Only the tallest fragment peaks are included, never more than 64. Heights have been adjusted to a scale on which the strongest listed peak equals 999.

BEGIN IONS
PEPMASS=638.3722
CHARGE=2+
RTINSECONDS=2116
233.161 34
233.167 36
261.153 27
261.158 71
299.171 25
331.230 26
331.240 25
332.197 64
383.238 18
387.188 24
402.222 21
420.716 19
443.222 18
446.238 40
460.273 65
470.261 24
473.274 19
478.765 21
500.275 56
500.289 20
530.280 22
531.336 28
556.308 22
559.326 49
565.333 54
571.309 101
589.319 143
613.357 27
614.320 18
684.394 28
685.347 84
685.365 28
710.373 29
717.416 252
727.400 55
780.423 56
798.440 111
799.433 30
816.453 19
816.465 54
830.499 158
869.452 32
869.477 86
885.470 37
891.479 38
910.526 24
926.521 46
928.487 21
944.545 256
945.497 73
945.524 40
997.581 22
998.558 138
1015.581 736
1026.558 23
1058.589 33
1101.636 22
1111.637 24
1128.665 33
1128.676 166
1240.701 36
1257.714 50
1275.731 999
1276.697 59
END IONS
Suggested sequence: FLANLKEQ(deam)LAK
Certainty: near certain
PTMs: deamidation on Q8; Chemical formula: C59H98N14O17; Monoisotopic mass: 1274.7234 Da; Precursor mass error: +5.0 ppm; Bonds covered: 9 of 10; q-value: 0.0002; Neutral mass: 1274.730 Da; Order taken from the database: A10-K11
Peak annotations:
mz,ion
233.17,a2
261.16,b2
299.17,internal LAN
331.23,y3
332.20,b3
387.19,internal KEQ(deam)
446.24,b4
460.27,y4
500.28,internal LKEQ(deam)
556.31,b10-H2O^2
559.33,b5
571.31,y5-H2O
589.32,y5
717.42,y6
798.44,b7-H2O
799.43,b7-NH3
816.47,b7
830.50,y7
926.52,y8-H2O
928.49,b8-NH3
944.55,y8
945.50,b8
997.58,y9-H2O
998.56,y9-NH3
1015.58,y9
1058.59,b9
1111.64,b10-H2O
1128.67,y10
1275.73,precursor

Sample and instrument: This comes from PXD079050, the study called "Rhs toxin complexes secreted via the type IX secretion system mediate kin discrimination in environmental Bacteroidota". organism=Chryseobacterium nematophagum. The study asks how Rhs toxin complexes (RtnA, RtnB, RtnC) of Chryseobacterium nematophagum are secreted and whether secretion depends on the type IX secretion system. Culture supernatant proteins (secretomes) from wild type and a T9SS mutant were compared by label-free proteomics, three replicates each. The sample: material: culture supernatant (secreted proteins); time: overnight culture; extract: TCA precipitation. Digestion protease: trypsin. Spectra were acquired on timsTOF HT.